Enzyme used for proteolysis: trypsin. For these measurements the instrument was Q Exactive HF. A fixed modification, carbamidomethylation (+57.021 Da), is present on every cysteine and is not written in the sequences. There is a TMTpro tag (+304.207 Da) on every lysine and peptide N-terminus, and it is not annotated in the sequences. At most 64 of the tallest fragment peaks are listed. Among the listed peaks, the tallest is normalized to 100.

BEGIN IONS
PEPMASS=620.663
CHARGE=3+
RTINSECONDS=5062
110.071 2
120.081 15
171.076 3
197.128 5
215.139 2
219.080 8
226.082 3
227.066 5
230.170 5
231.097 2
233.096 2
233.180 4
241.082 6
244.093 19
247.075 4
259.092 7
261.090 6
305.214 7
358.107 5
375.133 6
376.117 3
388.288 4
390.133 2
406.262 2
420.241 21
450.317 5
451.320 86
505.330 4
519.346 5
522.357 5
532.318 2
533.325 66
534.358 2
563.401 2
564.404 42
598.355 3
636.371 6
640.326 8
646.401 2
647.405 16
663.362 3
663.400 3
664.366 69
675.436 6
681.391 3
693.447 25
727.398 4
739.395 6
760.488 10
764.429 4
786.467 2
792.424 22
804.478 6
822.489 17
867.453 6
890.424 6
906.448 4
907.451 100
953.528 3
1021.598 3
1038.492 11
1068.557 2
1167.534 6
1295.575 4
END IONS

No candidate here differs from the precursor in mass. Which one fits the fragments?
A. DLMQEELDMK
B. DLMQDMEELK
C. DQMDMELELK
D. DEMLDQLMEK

Best fit: B
b and y ions matched in the spectrum: 6 for A, 13 for B, 5 for C and 2 for D.

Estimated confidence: 0.99
Fragment assignments: 451.320: y1; 564.404: y2; 693.447: y3; 822.489: y4; 953.528: y5; 1068.557: y6; 420.241: b1; 533.325: b2; 664.366: b3; 792.424: b4; 907.451: b5; 1038.492: b6; 1167.534: b7; 675.436: y3-H2O; 804.478: y4-H2O; 890.424: b5-NH3; 505.330: a2; 636.371: a3; 764.429: a4; 219.080: internal DM-CO; 231.097: internal EE-CO; 233.096: internal ME-CO; 241.082: internal EE-H2O; 244.093: internal QD; 247.075: internal DM; 259.092: internal EE; 261.090: internal ME; 358.107: internal DME-H2O; 375.133: internal MQD; 376.117: internal DME; 390.133: internal MEE; 305.214: tag ion